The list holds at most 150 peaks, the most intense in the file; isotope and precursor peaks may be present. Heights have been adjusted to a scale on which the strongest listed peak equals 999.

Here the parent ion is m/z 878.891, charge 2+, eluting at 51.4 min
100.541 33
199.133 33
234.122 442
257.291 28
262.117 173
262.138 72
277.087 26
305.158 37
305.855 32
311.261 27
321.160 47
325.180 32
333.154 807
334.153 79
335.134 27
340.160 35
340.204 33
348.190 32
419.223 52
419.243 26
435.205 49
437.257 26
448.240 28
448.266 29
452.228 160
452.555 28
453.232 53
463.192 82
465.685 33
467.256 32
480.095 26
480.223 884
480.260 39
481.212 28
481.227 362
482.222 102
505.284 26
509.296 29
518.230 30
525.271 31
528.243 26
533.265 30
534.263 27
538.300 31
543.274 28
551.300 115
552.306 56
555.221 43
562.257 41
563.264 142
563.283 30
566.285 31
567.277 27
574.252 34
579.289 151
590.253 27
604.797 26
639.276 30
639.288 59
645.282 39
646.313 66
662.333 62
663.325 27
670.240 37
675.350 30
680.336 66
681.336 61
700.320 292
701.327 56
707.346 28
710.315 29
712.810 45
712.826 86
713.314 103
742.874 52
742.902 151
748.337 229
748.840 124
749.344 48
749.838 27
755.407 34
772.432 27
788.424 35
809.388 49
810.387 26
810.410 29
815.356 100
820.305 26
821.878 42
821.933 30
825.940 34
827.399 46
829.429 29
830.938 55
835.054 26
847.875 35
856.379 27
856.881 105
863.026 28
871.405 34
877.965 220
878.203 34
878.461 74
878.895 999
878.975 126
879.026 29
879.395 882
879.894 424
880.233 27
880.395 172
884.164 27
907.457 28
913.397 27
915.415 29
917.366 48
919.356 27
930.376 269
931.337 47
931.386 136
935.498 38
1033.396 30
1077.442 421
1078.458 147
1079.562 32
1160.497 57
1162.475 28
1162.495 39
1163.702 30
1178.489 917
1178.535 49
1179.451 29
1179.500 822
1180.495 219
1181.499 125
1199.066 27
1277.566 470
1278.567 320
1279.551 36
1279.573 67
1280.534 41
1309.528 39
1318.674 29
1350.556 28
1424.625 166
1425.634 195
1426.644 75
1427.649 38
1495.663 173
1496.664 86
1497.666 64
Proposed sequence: (+57.02)-GFAFVTFDDHDSVDK - 85% or something else - 15%
Modifications: carbamidomethylation on the N-terminus
Formula: C79H109N19O27
Explained intensity: 74%
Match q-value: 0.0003
Annotation:
m/z 262.138: y2
m/z 448.240: y4
m/z 563.264: y5
m/z 700.320: y6
m/z 815.356: y7
m/z 930.376: y8
m/z 465.685: y8++
m/z 1077.442: y9
m/z 1178.489: y10
m/z 1277.566: y11
m/z 639.288: y11++
m/z 1424.625: y12
m/z 712.826: y12++
m/z 821.878: y14++
m/z 262.117: b2
m/z 333.154: b3
m/z 480.223: b4
m/z 579.289: b5
m/z 680.336: b6
m/z 827.399: b7
m/z 1309.528: b11
m/z 1495.663: b13
m/z 748.337: b13++
m/z 1160.497: y10-H2O
m/z 662.333: b6-H2O
m/z 809.388: b7-H2O
m/z 234.122: a2
m/z 305.158: a3
m/z 452.228: a4
m/z 878.895: prec++
m/z 348.190: int FVT
m/z 419.223: int AFVT
m/z 453.232: a4 iso1
m/z 481.227: b4 iso1
m/z 701.327: y6 iso1
m/z 748.840: b13++ iso1
m/z 749.344: b13++ iso2
m/z 810.387: b7-H2O iso1
m/z 879.395: prec++ iso1
m/z 879.894: prec++ iso2
m/z 880.395: prec++ iso3
m/z 931.386: y8 iso1
m/z 1179.500: y10 iso1
m/z 1180.495: y10 iso2
m/z 1181.499: y10 iso3
m/z 1278.567: y11 iso1
m/z 1279.573: y11 iso2
m/z 1425.634: y12 iso1
m/z 1426.644: y12 iso2
m/z 1427.649: y12 iso3
m/z 1496.664: b13 iso1
m/z 1497.666: b13 iso2

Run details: The sample was sourced from Homo sapiens. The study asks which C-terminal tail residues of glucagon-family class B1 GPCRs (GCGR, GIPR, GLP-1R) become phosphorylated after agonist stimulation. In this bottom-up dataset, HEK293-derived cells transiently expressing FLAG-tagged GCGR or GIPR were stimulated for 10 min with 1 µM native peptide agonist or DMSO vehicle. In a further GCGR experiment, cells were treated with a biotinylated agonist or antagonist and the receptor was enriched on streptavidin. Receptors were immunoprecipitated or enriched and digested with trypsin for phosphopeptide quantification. The sample: strain: FreeStyle 293-F; material: cells; treatment: glucagon (1-29); dose: 1 µM; time: 10 min. The digesting enzyme was trypsin.